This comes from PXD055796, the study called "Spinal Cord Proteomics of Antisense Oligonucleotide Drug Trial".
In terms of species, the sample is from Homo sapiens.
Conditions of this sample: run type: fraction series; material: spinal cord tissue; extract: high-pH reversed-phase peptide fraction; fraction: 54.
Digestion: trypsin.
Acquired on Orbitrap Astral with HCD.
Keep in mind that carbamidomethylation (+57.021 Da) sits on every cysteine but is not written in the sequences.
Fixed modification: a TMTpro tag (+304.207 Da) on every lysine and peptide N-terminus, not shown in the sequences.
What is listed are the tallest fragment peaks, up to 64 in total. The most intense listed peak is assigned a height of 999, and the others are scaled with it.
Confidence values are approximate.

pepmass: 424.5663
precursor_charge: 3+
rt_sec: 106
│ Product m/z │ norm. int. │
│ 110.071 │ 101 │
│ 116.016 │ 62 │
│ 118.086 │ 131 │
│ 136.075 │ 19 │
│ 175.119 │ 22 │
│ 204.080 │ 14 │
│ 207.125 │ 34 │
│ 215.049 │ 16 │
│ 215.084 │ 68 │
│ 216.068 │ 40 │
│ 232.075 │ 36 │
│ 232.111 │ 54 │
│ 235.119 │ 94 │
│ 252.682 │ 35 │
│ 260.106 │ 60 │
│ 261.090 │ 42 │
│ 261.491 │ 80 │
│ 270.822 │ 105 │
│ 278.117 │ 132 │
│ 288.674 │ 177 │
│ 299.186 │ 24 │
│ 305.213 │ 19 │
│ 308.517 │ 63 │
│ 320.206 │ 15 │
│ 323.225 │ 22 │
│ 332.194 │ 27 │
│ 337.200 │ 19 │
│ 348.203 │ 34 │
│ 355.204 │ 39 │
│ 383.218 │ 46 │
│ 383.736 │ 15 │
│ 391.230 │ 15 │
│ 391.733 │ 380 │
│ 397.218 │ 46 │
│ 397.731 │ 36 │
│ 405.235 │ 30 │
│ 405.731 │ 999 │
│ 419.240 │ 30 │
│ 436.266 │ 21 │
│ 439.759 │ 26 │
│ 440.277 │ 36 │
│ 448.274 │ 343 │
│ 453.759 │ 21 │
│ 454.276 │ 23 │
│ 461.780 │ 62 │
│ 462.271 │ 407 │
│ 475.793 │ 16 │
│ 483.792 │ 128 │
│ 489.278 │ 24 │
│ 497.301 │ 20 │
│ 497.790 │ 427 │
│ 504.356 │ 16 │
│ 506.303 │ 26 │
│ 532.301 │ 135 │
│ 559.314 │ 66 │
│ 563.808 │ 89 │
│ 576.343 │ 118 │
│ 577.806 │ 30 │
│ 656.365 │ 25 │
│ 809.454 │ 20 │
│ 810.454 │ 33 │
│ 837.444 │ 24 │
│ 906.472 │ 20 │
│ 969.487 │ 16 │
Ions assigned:
immonium H: 110.071
y1: 118.086
internal-AC-CO: 204.080
internal-PH-CO: 207.125
internal-AC: 232.075
internal-PH: 235.119
y2-H2O: 260.106
y2: 278.117
b2++: 288.674
whole tag: 305.213
b3++: 337.200
internal-PHL: 348.203
b4-NH3++: 397.218
b4++: 405.731
internal-PHLA: 419.240
b5-NH3++: 453.759
b5++: 462.271
b6-NH3++: 489.278
b6++: 497.790
b2-NH3: 559.314
b2: 576.343
b7++: 577.806
b3-NH3: 656.365
b4: 810.454
Interpretation: RDPHLACV
Confidence: secure
PTMs: only the fixed ones
Calculated monoisotopic mass: 1270.6777 Da
Precursor error: -0.5 ppm
Intensity explained: 57%
Backbone bonds with an ion: 6 of 7
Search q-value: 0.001
Measured neutral mass: 1270.677 Da
Order not shown by the fragments: R1-D2